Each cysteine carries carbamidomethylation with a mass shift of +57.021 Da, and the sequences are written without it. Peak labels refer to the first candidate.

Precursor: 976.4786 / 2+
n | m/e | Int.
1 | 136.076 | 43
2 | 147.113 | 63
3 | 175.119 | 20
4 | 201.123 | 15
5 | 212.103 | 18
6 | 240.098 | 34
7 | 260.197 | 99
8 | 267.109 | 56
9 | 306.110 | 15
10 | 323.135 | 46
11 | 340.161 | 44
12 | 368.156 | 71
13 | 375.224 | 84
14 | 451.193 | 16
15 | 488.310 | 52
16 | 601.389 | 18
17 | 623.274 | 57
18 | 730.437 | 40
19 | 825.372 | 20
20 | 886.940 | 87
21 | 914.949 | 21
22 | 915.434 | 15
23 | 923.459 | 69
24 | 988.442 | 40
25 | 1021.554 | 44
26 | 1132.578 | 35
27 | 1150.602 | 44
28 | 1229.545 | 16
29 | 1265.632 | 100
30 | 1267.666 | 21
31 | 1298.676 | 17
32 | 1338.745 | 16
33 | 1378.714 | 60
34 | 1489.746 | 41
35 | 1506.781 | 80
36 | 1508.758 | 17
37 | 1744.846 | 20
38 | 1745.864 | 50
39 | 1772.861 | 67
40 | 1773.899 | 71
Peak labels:
- 147.113: y1 +K
- 260.197: y2 +I
- 375.224: y3 +D
- 488.310: y4 +L
- 601.389: y5 +L
- 730.437: y6 +E
- 1021.554: y8 +YQ
- 1150.602: y9 +E
- 1265.632: y10 +D
- 1378.714: y11 +L
- 1506.781: y12 +Q
- 1489.746: y12-NH3
- 1745.864: y14-NH3
- 136.076: immonium Y
Best candidate: [Acetyl]-M[Oxidation]QQQLDEYQELLDIK
Assignment confidence: 90%
Molecular formula: C84H134N20O31S; Error: +9.3 ppm; Explained intensity: 47%; Cleavages seen: 11 of 14; Protein match: Prelamin-A/C (LMNA, P02545); Observed mass: 1950.943 Da; Residues whose order the peaks leave open: M1-Q3, Y8-Q9

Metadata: Sample species: Homo sapiens. Proteolysis was carried out with trypsin. How were the ions fragmented? By HCD.